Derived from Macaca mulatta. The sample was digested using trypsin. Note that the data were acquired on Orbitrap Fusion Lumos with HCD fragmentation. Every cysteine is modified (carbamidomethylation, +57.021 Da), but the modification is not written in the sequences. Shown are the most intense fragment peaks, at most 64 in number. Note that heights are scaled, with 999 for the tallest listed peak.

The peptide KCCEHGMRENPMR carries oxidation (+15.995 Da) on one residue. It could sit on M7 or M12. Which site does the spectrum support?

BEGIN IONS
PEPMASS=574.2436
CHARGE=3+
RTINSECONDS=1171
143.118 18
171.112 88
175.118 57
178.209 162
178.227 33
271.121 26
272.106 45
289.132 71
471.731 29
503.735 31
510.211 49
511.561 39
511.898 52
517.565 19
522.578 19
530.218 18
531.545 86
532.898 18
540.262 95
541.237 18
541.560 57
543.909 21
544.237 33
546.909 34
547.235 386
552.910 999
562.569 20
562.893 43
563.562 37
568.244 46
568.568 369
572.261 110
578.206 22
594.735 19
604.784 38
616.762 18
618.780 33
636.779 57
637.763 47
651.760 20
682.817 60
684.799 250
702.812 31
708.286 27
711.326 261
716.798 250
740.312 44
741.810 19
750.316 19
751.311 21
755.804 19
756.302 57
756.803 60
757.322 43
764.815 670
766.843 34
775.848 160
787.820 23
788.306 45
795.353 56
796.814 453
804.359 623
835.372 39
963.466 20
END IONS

M12, not M7, is consistent with b8 2+ at 530.218, b9 2+ at 594.735 and b10 2+ at 651.760. The modification is placed on M12, which gives KCCEHGMRENPM(ox)R.

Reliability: strong, 95%
Fragment annotation: 552.910 parent-CH4SO 3+; 764.815 y12-CH4SO 2+; 796.814 y12 2+; 568.568 parent-NH3 3+; 684.799 y11-CH4SO 2+; 716.798 y11 2+; 572.261 y9 2+; 540.262 y9-CH4SO 2+; 531.545 y12 3+; 289.132 b2; 636.779 y10 2+; 175.118 y1; 568.244 parent-H2O 3+; 788.306 y12-NH3 2+; 272.106 b2-NH3; 604.784 y10-CH4SO 2+; 503.735 y8 2+; 471.731 y8-CH4SO 2+; 708.286 y11-NH3 2+; 271.121 b2-H2O; 578.206 b4; 651.760 b10 2+; 594.735 b9 2+; 530.218 b8 2+